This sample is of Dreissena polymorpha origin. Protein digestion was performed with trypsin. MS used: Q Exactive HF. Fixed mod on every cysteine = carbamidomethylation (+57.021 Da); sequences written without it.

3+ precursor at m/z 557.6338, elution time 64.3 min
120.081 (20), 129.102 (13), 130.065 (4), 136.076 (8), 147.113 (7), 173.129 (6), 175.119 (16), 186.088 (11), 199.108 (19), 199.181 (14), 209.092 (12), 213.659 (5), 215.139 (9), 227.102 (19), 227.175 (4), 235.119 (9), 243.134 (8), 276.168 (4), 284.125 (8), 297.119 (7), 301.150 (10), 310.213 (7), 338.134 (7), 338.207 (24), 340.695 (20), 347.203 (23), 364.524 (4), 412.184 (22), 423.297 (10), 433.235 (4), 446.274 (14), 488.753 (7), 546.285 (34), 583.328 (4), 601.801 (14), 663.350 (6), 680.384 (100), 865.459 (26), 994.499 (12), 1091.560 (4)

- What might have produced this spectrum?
  [Gln->pyro-Glu]-QLLIEPEGQPHVATR
Assignment confidence: very high, 99%
Alternatives: none in contention

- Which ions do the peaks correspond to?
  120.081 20 n/a
129.102 13 n/a
130.065 4 n/a
136.076 8 n/a
147.113 7 n/a
173.129 6 n/a
175.119 16 y1
186.088 11 internal GQ
199.108 19 internal EP-CO
199.181 14 internal LL-CO
209.092 12 internal EP-H2O
213.659 5 n/a
215.139 9 internal IE-CO
227.102 19 internal EP
227.175 4 internal LL
235.119 9 internal PH
243.134 8 internal IE
276.168 4 y2
284.125 8 internal PEG
297.119 7 n/a
301.150 10 n/a
310.213 7 a3
338.134 7 n/a
338.207 24 b3
340.695 20 y6^2
347.203 23 y3
364.524 4 n/a
412.184 22 internal PEGQ
423.297 10 n/a
433.235 4 y8^2
446.274 14 y4
488.753 7 y9-H2O^2
546.285 34 y10^2
583.328 4 y5
601.801 14 y11-H2O^2
663.350 6 n/a
680.384 100 y6
865.459 26 y8
994.499 12 y9
1091.560 4 y10

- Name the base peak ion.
  Identity of m/z 680.384: y6 - the last 6 residues (PHVATR), charge 1+.

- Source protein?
  Alpha-2-macroglobulin (DPMN_107739, A0A9D4K7I7), residues 1046 to 1060 (shared; other genes: 1).

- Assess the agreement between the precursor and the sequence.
  A theoretical m/z of 557.6335 puts the error at +0.5 ppm.

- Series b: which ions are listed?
  b3.